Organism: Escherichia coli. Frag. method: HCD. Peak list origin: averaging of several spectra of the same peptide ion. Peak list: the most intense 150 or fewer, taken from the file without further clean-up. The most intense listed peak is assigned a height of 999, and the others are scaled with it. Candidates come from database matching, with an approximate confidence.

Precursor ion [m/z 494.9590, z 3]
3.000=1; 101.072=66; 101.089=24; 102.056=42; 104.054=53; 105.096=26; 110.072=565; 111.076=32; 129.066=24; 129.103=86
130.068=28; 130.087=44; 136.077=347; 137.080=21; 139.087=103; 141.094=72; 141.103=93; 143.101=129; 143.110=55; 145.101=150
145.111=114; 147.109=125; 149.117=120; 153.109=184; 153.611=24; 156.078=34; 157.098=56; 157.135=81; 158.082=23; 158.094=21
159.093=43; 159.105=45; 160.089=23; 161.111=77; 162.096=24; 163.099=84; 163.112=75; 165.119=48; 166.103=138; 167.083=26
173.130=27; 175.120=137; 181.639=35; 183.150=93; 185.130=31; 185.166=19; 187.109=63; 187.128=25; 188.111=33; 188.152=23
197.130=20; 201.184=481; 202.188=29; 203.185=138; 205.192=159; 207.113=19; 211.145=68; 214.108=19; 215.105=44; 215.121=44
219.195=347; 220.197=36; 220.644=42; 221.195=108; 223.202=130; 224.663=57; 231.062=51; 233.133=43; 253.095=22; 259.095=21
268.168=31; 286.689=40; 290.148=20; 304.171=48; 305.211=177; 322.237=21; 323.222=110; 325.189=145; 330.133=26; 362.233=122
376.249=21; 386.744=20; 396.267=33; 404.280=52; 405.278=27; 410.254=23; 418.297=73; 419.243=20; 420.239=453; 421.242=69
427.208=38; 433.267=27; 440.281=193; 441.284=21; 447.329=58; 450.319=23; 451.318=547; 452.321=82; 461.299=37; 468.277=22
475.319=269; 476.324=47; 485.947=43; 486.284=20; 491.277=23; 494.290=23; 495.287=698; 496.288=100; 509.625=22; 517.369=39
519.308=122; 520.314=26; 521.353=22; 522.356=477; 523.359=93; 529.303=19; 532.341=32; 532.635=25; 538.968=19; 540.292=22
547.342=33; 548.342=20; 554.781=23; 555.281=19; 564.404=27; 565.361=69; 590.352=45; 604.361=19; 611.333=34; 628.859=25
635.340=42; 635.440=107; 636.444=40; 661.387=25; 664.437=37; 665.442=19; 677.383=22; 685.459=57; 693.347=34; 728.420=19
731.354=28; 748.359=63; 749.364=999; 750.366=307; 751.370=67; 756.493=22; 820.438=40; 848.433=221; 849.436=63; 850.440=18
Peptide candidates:
1) [iTRAQ8plex]-DVDDVLAK[iTRAQ8plex] [99%]
Mods: an iTRAQ 8-plex tag on the N-terminus and an iTRAQ 8-plex tag on K8 | Molecular formula: C51[13C]14H111N15[15N]2O21 | Calculated monoisotopic mass: 1481.8551 Da | Intensity explained: 31% | Cleavages seen: 6 of 7 | Source protein: Uncharacterized metal-dependent hydrolase YcfH (ycfH, P0AFQ7) | Position in protein: 21-28
Assigned peaks: tag ion = 305.21, int. VDD = 330.13, b1 = 420.24, b1 isotope = 421.24, y1 = 451.32, y1 isotope = 452.32, b2 = 519.31, b2 isotope = 520.31, y2 = 522.36, y2 isotope = 523.36, y3 = 635.44, y3 isotope = 636.44, b4-H2O = 731.35, b4 = 749.36, b4 isotope = 750.37, b4 2nd isotope = 751.37, a5 = 820.44, b5 = 848.43, b5 isotope = 849.44, b5 2nd isotope = 850.44